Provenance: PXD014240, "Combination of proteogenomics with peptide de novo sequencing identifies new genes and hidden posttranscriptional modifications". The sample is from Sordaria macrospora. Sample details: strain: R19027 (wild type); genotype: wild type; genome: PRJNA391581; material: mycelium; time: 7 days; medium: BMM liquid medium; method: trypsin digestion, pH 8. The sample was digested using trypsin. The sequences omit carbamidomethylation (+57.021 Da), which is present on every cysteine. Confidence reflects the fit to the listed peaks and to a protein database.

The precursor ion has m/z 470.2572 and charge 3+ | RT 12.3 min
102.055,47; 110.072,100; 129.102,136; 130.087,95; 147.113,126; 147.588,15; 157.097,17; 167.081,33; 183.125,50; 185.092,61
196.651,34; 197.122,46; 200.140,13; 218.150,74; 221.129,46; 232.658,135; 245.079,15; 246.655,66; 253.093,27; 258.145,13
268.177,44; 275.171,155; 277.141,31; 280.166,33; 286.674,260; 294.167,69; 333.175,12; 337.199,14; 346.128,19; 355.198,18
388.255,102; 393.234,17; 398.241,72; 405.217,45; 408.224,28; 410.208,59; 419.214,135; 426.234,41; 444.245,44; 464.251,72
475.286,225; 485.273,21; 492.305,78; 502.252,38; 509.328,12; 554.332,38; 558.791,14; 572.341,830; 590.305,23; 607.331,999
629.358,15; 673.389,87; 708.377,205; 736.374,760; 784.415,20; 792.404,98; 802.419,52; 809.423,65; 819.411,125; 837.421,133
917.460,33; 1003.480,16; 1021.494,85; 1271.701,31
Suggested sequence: HRVVDETPSLGAK
Conf.: 99%
Modified residues: none
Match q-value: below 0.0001
Protein: Uncharacterized protein (SMACR_00443, A0A8S8ZPI1)
Measured neutral mass: 1407.750 Da
Order taken from the database: none
Marked peaks:
102.055,47 "immonium E"; 110.072,100 "immonium H"; 129.102,136 "y(1)-H2O"; 130.087,95 "y(1)-NH3"; 147.113,126 "y(1)"; 147.588,15 "b(2)(2+)"; 157.097,17 "PS-CO internal"; 167.081,33 "PS-H2O internal"; 183.125,50 "none"; 185.092,61 "PS internal"
196.651,34 "none"; 197.122,46 "b(3)(2+)"; 200.140,13 "y(2)-H2O"; 218.150,74 "y(2)"; 221.129,46 "none"; 232.658,135 "none"; 245.079,15 "DE internal"; 246.655,66 "b(4)(2+)"; 253.093,27 "none"; 258.145,13 "y(3)-NH3"
268.177,44 "none"; 275.171,155 "y(3)"; 277.141,31 "b(2)-NH3"; 280.166,33 "none"; 286.674,260 "y(6)(2+)"; 294.167,69 "b(2)"; 333.175,12 "none"; 337.199,14 "y(7)(2+)"; 346.128,19 "none"; 355.198,18 "PSLG internal"
388.255,102 "y(4)"; 393.234,17 "b(3)"; 398.241,72 "none"; 405.217,45 "none"; 408.224,28 "none"; 410.208,59 "b(7)-H2O(2+)"; 419.214,135 "b(7)(2+)"; 426.234,41 "PSLGA internal"; 444.245,44 "none"; 464.251,72 "parent-H2O(3+)"
475.286,225 "y(5)"; 485.273,21 "none"; 492.305,78 "b(4)"; 502.252,38 "b(9)-H2O(2+)"; 509.328,12 "none"; 554.332,38 "y(6)-H2O"; 558.791,14 "b(10)-H2O(2+)"; 572.341,830 "y(6)"; 590.305,23 "b(5)-NH3"; 607.331,999 "b(5)"
629.358,15 "none"; 673.389,87 "y(7)"; 708.377,205 "a(6)"; 736.374,760 "b(6)"; 784.415,20 "y(8)-H2O"; 792.404,98 "none"; 802.419,52 "y(8)"; 809.423,65 "a(7)"; 819.411,125 "b(7)-H2O"; 837.421,133 "b(7)"
917.460,33 "y(9)"; 1003.480,16 "none"; 1021.494,85 "b(9)"; 1271.701,31 "y(12)"